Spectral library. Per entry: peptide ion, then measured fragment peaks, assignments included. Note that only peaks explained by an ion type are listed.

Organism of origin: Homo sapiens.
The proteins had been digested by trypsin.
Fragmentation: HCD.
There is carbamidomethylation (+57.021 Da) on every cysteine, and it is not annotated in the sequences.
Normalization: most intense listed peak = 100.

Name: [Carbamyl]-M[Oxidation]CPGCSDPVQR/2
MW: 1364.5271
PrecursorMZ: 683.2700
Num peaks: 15
101.072 7 immonium Q
175.119 12 y1
191.049 90 b1
303.178 13 y2
351.080 34 b2
499.298 98 y4
505.155 12 b4
508.231 53 y9^2
517.170 8 int. PGCSD
588.250 58 y10^2
614.318 8 y5
701.360 45 y6
918.402 14 y8
1015.464 100 y9
1175.478 27 y10
Match confidence: almost certain, 99%

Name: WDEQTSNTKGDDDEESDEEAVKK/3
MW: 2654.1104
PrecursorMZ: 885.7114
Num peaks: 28
102.056 13 immonium E
129.102 79 y1-H2O
147.113 16 y1
159.092 100 immonium W
245.077 10 int. DE
275.208 34 y2
302.113 41 b2
431.156 19 b3
445.314 16 y4
542.186 13 b4-NH3
559.214 10 b4
574.355 11 y5
703.397 16 y6
818.424 9 y7
847.373 11 y15^2
880.035 29 parent-NH3^3
897.899 12 y16^2
905.456 39 y8
998.435 25 y18^2
1034.502 16 y9
1048.959 42 y19^2
1104.479 13 y20-NH3^2
1112.986 14 y20^2
1163.546 12 y10
1168.503 11 y21-H2O^2
1177.510 27 y21^2
1235.025 31 y22^2
1565.643 17 y14
Match confidence: almost certain, 99%